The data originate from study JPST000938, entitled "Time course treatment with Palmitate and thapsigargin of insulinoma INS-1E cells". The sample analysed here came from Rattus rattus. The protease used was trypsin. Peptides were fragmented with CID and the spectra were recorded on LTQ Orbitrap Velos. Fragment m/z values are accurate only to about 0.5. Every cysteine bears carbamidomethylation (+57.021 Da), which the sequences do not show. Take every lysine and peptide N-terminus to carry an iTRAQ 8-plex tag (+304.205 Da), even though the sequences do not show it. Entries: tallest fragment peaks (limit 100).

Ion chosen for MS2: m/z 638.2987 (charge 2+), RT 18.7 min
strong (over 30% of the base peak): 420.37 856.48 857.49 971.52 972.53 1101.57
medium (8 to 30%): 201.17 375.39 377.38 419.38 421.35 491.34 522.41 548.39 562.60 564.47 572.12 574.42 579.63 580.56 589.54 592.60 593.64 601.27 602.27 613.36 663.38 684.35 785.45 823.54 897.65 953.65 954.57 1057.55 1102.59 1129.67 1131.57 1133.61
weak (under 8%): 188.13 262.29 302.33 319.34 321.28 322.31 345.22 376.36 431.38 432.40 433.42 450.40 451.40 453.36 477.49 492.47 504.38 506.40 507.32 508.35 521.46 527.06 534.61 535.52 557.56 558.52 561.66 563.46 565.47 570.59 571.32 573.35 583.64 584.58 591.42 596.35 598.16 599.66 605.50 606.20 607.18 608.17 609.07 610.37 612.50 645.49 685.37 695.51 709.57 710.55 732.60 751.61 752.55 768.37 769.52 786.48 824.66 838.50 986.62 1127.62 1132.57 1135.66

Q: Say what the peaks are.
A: 453.36 y3 +YDR; 613.36 y4 +C; 684.35 y5 +A; 785.45 y6 +T; 856.48 y7 +A; 420.37 b1 +D; 491.34 b2 +A; 663.38 b4 +TA; 823.54 b5 +C; 986.62 b6 +Y; 1101.57 b7 +D; 596.35 y4-17; 768.37 y6-17; 838.50 y7-18; 574.42 b3-18; 645.49 b4-18; 564.47 a3; 421.35 b1 M+1; 492.47 b2 M+1; 685.37 y5 M+1; 786.48 y6 M+1; 824.66 b5 M+1; 857.49 y7 M+1; 1102.59 b7 M+1

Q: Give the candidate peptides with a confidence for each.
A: DATACYDR [0.99]

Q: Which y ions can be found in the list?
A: y3, y4, y5, y6 and y7.

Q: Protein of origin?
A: Serine/threonine-protein kinase ATR (Atr, D3Z822, Rattus norvegicus), residues 1712 to 1719.